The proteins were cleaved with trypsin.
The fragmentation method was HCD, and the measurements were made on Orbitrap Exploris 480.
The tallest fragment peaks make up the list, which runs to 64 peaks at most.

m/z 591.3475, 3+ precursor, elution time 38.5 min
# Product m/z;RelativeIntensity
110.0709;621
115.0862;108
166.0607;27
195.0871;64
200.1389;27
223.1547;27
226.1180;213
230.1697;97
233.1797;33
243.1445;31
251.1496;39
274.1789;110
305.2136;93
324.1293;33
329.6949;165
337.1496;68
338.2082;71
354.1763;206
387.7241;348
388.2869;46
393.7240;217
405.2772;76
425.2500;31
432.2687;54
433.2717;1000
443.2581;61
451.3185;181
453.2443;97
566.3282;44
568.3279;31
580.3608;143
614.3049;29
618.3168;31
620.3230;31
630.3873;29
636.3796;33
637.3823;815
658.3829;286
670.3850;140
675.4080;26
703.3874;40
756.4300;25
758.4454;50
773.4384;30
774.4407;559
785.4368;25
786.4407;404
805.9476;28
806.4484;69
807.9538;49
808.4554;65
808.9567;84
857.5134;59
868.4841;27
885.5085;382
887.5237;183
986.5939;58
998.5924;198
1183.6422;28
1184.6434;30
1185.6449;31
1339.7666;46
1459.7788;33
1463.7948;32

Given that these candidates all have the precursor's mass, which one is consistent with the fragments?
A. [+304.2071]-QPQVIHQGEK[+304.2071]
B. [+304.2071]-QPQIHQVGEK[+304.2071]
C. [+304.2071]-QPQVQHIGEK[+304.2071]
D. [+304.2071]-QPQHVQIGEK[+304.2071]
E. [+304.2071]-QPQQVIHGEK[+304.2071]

The answer is [+304.2071]-QPQQVIHGEK[+304.2071], option E.

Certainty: secure
Annotated peaks:
  110.07 imm. H
  195.09 int(HG)
  223.15 int(IH-CO)
  226.12 int(PQ)
  251.15 int(IH)
  305.21 intact tag
  324.13 int(HGE)
  354.18 int(PQQ)
  387.72 y4²⁺
  405.28 a1
  433.27 b1
  451.32 y1
  453.24 int(PQQV)
  566.33 int(PQQVI)
  568.33 b7²⁺
  580.36 y2
  630.39 a3
  637.38 y3
  658.38 b3
  670.39 y9²⁺
  703.39 int(PQQVIH)
  756.43 y4-H2O
  758.45 a4
  774.44 y4
  786.44 b4
  857.51 a5
  868.48 b5-NH3
  885.51 b5
  887.52 y5
  986.59 y6
  998.59 b6
  1339.77 y9